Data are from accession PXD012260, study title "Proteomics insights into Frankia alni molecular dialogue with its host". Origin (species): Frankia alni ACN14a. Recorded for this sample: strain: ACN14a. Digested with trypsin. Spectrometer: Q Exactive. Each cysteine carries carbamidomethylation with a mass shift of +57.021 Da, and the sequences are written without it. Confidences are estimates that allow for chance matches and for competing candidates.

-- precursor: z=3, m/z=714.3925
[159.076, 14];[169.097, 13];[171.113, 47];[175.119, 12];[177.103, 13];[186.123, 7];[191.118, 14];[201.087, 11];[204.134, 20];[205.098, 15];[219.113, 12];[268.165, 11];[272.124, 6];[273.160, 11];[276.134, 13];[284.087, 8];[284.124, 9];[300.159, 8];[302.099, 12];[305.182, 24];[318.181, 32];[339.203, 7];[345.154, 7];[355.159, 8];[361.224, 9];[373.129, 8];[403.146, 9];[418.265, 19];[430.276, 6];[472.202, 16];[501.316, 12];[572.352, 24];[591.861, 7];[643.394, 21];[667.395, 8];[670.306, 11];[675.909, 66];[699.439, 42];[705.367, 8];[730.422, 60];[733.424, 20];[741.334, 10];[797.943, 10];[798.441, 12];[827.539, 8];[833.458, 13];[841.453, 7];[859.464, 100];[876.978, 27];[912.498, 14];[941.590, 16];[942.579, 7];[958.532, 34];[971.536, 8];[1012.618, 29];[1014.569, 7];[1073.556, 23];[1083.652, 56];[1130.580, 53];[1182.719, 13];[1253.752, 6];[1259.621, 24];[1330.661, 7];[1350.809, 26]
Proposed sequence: IGFASAEDPAVAANKPAILTGK 0.99
PTMs: none
Molecular formula: C96H157N25O30
Theoretical neutral mass: 2140.1528 Da
Error: +1.3 ppm
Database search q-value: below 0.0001
From protein: Beta sliding clamp (dnaN, Q0RUQ2)
Location: 371-392
Precursor neutral mass: 2140.156 Da
Stretches of unproven order: I1-G2, A13-N14, P16-I18, G21-K22
Interpreted peaks:
| m/z | ion |
|---|---|
| 204.134 | y2 |
| 305.182 | y3 |
| 418.265 | y4 |
| 699.439 | y7 |
| 827.539 | y8 |
| 1012.618 | y10 |
| 1083.652 | y11 |
| 1182.719 | y12 |
| 591.861 | y12^2 |
| 1253.752 | y13 |
| 1350.809 | y14 |
| 675.909 | y14^2 |
| 733.424 | y15^2 |
| 797.943 | y16^2 |
| 833.458 | y17^2 |
| 876.978 | y18^2 |
| 912.498 | y19^2 |
| 171.113 | b2 |
| 318.181 | b3 |
| 186.123 | y2-H2O |
| 667.395 | y14-NH3^2 |
| 159.076 | int(AS) |
| 169.097 | int(PA) |
| 177.103 | int(GF-CO) |
| 191.118 | int(FA-CO) |
| 201.087 | int(AE) |
| 205.098 | int(GF) |
| 219.113 | int(FA) |
| 268.165 | int(PAV) |
| 276.134 | int(GFA) |
| 284.124 | int(DPA) |
| 339.203 | int(PAVA) |
| 403.146 | int(SAED) |
| 798.441 | y16^2 iso1 |